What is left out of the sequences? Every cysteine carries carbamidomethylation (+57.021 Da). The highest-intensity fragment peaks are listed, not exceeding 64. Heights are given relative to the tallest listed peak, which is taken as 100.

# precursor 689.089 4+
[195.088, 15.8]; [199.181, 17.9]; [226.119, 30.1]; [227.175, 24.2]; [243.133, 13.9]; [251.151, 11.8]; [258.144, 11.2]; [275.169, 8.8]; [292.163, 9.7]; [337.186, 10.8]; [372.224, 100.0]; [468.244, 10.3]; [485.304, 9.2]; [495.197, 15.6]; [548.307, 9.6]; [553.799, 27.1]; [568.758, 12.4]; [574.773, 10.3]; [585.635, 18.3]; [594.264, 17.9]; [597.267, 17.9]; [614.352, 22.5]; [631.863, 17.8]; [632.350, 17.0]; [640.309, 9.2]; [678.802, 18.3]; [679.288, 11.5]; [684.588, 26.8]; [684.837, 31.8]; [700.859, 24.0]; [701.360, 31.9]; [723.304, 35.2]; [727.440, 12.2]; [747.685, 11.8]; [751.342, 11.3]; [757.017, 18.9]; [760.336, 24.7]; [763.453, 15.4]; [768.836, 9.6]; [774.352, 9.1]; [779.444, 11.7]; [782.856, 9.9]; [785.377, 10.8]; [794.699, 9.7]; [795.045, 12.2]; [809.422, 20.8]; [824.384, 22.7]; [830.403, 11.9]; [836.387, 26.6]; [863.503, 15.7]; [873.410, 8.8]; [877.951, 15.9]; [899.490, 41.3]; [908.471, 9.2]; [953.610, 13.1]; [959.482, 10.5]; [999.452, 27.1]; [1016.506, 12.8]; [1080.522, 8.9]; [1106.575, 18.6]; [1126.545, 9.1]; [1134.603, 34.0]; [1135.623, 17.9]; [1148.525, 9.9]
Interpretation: HGADNVEIYHGYYKPTEFFIPQK (prob. 99%)
Modified residues: none | Molecular formula: C130H181N31O36 | Intensity explained: 56% | Cleavages seen: 16 of 22 | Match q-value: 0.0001 | Source protein: thioredoxin-disulfide reductase (NADPH) (PSYICH_LOCUS8574, A0A9P0GGZ1) | Location: 435-457 | Organism: Psylliodes chrysocephalus | Precursor neutral mass: 2752.327 Da | Residues the ladder does not order: H1-G2, A3-N5, P15-T16, Q22-K23
Annotated peaks:
ion	m/z
y3	372.224
b7	723.304
p-NH3⁴⁺	684.837
internal PQ	226.119
y9²⁺	553.799
b9	999.452
p-H2O⁴⁺	684.588
b8	836.387
b13²⁺	760.336
b14²⁺	824.384
y13²⁺	809.422
b19³⁺	757.017
y9	1106.575
b12²⁺	678.802
y14³⁺	585.635
b6	594.264
b11²⁺	597.267
y14²⁺	877.951
b2	195.088
b5	495.197
internal EI	243.133
b10²⁺	568.758
y6	779.444
b13-H2O²⁺	751.342
y2-NH3	258.144
y15²⁺	959.482
internal YK	292.163
b20³⁺	794.699
y4	485.304
y7	908.471
y2	275.169

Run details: The material is from Psylliodes chrysocephalus. The sample: material: whole body, adult females (pool of 4). Protease used: trypsin. For these measurements the instrument was Q Exactive and fragmentation was done by HCD.